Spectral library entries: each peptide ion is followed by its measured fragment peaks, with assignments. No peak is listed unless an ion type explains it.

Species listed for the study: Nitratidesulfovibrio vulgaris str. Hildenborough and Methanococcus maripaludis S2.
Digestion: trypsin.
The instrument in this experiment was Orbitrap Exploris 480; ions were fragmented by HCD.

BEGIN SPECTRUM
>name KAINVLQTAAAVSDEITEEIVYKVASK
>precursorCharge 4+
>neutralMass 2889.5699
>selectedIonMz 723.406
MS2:
129.102 [24] y1-18, 305.182 [18] y3, 332.109 [20] int. SDE, 342.203 [26] int. EIV, 404.248 [15] y4, 425.762 [36] b8-18^2, 431.182 [16] int. VSDE, 434.768 [25] b8^2,
461.281 [37] b9-18^2, 505.805 [23] b10^2, 526.336 [48] b5, 532.345 [15] y5, 633.853 [14] y11^2, 639.421 [45] b6, 695.411 [24] y6, 767.480 [25] b7,
794.478 [26] y7, 812.427 [22] y14^2, 850.521 [23] b8-18, 855.947 [100] y15^2, 905.480 [52] y16^2, 907.566 [16] y8, 941.000 [44] y17^2, 976.518 [55] y18^2,
1010.606 [16] b10, 1036.602 [19] y9, 1062.571 [14] y20^2, 1081.641 [22] b11, 1165.653 [18] y10, 1266.696 [50] y11
END SPECTRUM
P(correct): 0.99

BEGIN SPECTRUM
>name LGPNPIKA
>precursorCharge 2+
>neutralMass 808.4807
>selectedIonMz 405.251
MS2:
127.087 [8] int. GP-28, 143.119 [15] a2, 155.082 [7] int. GP, 171.113 [25] b2, 183.150 [10] int. PI-28, 184.109 [13] int. PN-28, 201.124 [6] y2-17, 211.145 [10] int. PI,
212.104 [55] int. PN, 218.151 [52] y2, 242.188 [4] int. IK, 269.125 [11] int. GPN, 309.157 [11] int. PNP, 311.683 [7] y6-17^2, 320.196 [86] y6^2, 325.190 [6] int. NPI,
331.237 [5] y3, 339.240 [18] int. PIK, 340.194 [5] y7-17^2, 348.707 [13] y7^2, 354.217 [3] a4, 365.184 [3] b4-17, 366.180 [6] int. GPNP, 382.208 [8] b4,
422.239 [12] int. PNPI, 428.289 [100] y4, 451.269 [13] a5, 453.282 [3] int. NPIK, 462.237 [15] b5-17, 479.263 [17] b5, 525.306 [6] y5-17, 542.332 [27] y5,
550.338 [5] int. PNPIK, 564.353 [4] a6, 592.347 [6] b6, 639.385 [36] y6, 696.407 [98] y7
END SPECTRUM
P(correct): 0.99